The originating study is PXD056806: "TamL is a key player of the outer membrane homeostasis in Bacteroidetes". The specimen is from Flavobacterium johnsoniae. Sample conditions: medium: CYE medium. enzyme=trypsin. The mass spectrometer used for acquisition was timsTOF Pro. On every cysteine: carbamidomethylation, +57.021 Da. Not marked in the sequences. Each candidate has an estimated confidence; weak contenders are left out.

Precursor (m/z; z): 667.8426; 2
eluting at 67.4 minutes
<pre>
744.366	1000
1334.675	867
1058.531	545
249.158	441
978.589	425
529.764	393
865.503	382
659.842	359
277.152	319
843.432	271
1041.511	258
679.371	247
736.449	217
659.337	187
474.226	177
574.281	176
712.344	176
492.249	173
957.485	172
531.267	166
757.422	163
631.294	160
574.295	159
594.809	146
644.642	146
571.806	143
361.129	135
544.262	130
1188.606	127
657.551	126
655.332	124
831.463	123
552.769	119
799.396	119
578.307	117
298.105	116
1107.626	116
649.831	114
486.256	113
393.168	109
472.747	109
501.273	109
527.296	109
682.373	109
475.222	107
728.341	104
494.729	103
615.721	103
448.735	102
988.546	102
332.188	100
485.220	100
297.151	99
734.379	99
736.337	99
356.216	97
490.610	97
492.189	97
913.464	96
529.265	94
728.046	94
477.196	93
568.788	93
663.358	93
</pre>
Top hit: YLTNVLM(ox)HSLQ
Confidence: tentative, 50%
Other candidates: YLTNVIM(ox)HSLQ (tentative, 50%)
The I/L forms fit the peaks equally well.
Observed mass: 1333.671 Da
Fragment ions (best match):
* 249.158 = a_2
* 277.152 = b_2
* 474.226 = b_4-H2O
* 475.222 = b_4-NH3
* 485.220 = int. LM(ox)HS
* 492.249 = b_4
* 529.265 = b_9-H2O++
* 529.764 = y_9++
* 574.281 = b_5-NH3
* 594.809 = b_10++
* 631.294 = y_5
* 659.337 = precursor-NH3++
* 744.366 = y_6
* 843.432 = y_7
* 957.485 = y_8
* 1041.511 = y_9-NH3
* 1058.531 = y_9
* 1188.606 = b_10
* 1334.675 = precursor